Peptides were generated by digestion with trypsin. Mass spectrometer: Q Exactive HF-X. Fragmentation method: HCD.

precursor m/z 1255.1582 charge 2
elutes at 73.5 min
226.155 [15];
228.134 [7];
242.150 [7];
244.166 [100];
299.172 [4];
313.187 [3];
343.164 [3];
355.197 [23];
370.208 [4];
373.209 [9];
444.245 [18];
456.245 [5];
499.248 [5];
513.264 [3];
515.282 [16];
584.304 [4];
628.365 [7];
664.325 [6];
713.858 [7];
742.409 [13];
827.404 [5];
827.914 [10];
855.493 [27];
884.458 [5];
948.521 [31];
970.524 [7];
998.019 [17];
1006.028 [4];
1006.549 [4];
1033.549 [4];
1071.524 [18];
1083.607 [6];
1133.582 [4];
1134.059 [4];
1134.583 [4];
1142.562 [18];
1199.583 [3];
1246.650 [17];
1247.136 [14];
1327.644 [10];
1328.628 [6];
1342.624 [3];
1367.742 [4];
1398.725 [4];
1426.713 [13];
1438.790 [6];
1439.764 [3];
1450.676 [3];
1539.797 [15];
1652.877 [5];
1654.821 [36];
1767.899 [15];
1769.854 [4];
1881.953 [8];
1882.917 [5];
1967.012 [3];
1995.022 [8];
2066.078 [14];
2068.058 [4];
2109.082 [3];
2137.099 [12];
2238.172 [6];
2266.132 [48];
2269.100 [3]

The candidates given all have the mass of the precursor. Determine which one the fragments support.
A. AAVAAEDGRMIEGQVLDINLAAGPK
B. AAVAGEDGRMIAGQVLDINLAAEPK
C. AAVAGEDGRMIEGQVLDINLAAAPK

B: AAVAGEDGRMIAGQVLDINLAAEPK. In terms of matched b and y ions, the counts are 7 for A, 39 for B and 13 for C.

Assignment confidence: almost certain
Fragment assignments: y2-H2O+ (226.155); int(QV) (228.134); b3+ (242.150); y2+ (244.166); int(NLA) (299.172); b4+ (313.187); y3-H2O+ (355.197); b5+ (370.208); y3+ (373.209); y4+ (444.245); int(QVLD) (456.245); b6+ (499.248); y5+ (515.282); y6+ (628.365); b14++ (664.325); b15++ (713.858); y7+ (742.409); b9+ (827.404); b17++ (827.914); y8+ (855.493); b18++ (884.458); y18++ (948.521); y9+ (970.524); b20++ (998.019); y19++ (1006.028); b21++ (1033.549); b11+ (1071.524); y10+ (1083.607); b23++ (1133.582); y22++ (1134.583); b12+ (1142.562); b13+ (1199.583); parent-NH3++ (1246.650); b14+ (1327.644); y13+ (1367.742); b15+ (1426.713); y14+ (1438.790); b16+ (1539.797); b17+ (1654.821); b18+ (1767.899); b19+ (1881.953); b20+ (1995.022); b21+ (2066.078); b22+ (2137.099); b23+ (2266.132)